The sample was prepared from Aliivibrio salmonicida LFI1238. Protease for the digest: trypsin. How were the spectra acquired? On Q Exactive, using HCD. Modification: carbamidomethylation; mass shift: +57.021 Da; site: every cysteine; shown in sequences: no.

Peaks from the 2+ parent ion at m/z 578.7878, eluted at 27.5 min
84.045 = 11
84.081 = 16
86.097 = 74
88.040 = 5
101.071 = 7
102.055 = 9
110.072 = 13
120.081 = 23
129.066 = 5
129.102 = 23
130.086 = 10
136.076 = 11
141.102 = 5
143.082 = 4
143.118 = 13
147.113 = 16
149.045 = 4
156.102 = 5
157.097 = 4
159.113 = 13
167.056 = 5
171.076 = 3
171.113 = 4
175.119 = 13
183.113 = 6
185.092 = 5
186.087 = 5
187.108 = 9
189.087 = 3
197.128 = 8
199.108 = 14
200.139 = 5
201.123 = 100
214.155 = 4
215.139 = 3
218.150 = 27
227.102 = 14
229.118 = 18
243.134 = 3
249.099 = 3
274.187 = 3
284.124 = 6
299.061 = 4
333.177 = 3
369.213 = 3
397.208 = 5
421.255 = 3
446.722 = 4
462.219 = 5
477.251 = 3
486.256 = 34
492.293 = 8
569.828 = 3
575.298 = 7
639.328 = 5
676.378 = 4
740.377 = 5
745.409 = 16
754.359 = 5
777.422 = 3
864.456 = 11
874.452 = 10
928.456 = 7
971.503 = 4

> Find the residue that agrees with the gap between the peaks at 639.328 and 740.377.
Taking the difference yields 101.049, in agreement with threonine (T), residue mass 101.048.

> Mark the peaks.
86.097 imm L/I
88.040 a1
120.081 imm F
175.119 y1
201.123 a2
229.118 b2
274.187 y2
421.255 y3
492.293 y4
639.328 y5
676.378 y6-CH4SO
740.377 y6
777.422 y7-CH4SO
864.456 y8-CH4SO
928.456 y8

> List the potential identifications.
DISTTM(+15.99)AFVR
Probability: 99%
Probably mixed in: VSPEGIIEDAK, charge 2, m/z 579.31; its peaks: y1 147.113, b2 187.108, y2 218.150, y3 333.177, y4 462.219, y7 745.409, y8 874.452, y9 971.503